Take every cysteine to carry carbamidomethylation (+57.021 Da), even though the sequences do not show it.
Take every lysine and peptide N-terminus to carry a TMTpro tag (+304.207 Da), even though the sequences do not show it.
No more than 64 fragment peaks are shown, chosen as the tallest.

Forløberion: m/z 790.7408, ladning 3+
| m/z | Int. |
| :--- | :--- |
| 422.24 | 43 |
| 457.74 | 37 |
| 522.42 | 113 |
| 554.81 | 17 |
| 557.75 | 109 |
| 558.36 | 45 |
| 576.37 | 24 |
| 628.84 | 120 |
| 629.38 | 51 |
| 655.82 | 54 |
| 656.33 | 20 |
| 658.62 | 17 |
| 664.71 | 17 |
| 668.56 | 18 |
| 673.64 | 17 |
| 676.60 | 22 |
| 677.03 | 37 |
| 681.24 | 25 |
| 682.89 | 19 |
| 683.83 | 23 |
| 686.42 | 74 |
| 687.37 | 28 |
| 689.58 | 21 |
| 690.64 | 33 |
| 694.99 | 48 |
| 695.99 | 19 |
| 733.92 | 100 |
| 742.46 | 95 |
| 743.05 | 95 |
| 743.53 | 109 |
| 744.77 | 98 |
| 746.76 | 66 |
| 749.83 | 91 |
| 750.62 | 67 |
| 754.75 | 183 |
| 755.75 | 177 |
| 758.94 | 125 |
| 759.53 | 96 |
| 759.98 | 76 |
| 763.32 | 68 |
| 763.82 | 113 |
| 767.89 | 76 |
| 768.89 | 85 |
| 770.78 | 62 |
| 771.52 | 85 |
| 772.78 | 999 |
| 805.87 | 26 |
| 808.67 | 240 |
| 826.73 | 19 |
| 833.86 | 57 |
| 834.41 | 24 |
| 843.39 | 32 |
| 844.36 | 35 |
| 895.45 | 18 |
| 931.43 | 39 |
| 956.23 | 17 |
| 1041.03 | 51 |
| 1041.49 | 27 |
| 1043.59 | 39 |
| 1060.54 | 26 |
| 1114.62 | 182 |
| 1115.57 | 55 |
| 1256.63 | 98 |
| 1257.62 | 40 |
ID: EAAPVAAEAPVESTGPEAVDR - 0.99
Mods: only the fixed ones
Calculated monoisotopic mass: 2369.2035 Da
Precursor mass error: -1.2 ppm
Species: Streptomyces formicae
Order not fixed by the main ion series: E1-A3, P4-V5, A6-E8, P10-V11, P16-R21
Peak annotations: y6 (686.42) | y7 (743.53) | y8 (844.36) | y9 (931.43) | y10 (1060.54) | y12 (1256.63) | y12++ (628.84) | b3 (576.37) | b5 (772.78) | b8 (1043.59) | b9 (1114.62) | b13++ (763.82) | b3-H2O (558.36) | y6 isotope (687.37) | b9 isotope (1115.57) | y12 isotope (1257.62)

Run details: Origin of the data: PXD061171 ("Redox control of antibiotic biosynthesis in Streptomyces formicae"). The sample originates from Streptomyces formicae. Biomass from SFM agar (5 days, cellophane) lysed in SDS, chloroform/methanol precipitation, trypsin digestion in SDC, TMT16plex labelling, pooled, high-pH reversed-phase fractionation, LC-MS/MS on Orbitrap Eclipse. Digest: trypsin. Instrument used: Orbitrap Eclipse. Fragmentation used: CID. Fragment m/z values are accurate only to about 0.5.